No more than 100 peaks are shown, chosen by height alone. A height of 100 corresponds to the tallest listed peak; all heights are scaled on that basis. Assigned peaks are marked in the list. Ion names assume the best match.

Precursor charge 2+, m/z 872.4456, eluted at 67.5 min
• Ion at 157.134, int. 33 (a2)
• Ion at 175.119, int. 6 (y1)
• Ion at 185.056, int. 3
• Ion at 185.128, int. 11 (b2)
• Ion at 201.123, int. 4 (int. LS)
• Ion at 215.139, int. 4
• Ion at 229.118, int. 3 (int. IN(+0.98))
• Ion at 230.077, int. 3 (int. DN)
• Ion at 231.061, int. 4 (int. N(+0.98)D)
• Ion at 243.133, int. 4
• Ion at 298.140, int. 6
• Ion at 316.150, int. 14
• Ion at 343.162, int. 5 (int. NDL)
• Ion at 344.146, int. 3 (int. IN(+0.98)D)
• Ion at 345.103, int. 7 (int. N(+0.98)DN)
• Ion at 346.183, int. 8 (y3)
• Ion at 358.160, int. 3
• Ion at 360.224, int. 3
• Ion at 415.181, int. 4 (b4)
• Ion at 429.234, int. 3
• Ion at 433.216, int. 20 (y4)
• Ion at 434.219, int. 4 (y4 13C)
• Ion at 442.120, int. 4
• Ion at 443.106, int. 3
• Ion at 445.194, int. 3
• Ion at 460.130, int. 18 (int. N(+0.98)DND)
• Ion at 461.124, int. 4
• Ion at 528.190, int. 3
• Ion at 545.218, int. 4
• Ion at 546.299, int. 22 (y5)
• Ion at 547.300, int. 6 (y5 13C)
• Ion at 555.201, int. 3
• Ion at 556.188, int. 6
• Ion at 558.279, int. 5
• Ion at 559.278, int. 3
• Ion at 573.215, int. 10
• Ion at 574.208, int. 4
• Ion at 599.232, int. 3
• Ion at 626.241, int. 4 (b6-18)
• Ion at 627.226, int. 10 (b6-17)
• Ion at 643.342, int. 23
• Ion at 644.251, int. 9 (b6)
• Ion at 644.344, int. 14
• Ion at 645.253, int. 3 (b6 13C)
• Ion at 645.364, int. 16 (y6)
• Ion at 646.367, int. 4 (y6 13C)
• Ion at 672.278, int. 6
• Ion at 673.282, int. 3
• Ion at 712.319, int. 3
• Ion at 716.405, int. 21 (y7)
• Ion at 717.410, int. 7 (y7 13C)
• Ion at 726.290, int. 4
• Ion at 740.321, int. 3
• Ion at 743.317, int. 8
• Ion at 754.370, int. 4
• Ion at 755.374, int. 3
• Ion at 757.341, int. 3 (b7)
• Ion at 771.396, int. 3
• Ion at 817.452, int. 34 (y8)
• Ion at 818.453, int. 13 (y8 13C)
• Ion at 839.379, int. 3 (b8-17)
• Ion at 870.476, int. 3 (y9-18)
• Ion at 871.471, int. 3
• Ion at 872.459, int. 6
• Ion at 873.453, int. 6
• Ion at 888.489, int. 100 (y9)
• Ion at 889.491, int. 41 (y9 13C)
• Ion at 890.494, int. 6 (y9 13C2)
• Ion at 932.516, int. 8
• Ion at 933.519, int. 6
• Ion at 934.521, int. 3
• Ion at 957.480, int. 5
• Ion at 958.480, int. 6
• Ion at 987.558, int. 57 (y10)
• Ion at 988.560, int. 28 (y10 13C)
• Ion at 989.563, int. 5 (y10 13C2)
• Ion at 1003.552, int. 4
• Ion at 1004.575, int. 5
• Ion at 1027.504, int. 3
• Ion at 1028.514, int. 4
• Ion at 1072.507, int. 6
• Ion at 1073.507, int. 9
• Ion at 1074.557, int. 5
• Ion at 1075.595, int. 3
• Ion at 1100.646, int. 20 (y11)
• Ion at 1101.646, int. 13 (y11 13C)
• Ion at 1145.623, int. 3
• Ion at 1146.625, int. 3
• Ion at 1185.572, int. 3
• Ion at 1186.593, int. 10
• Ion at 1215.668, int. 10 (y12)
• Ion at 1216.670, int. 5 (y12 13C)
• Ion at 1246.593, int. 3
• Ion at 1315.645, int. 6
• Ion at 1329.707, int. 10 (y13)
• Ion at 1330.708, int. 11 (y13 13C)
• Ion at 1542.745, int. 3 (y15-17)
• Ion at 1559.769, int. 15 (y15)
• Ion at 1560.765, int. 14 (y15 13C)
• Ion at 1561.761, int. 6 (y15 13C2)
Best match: AIN(+0.98)DNDLVATAVLSGNR
Reliability: 0.98
PTMs: deamidation on N3; Molecular formula: C72H122N22O28; Calculated mass: 1742.8799 Da; Explained intensity: 70%; Backbone bonds with an ion: 13 of 16; Protein: Aconitate hydratase (Pden_4301, A1BA21); Location: 544-560; Organism: Paracoccus denitrificans; Neutral mass: 1742.877 Da; Residues the ladder does not order: A1-I2, N3-D4, G15-N16

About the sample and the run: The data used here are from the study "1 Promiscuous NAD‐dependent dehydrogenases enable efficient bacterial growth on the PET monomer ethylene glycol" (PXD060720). Sample origin: Paracoccus denitrificans SD1. Sample conditions: material: cells. Enzymatic digestion was performed using trypsin. The instrument in this experiment was Orbitrap Exploris 480; ions were fragmented by HCD.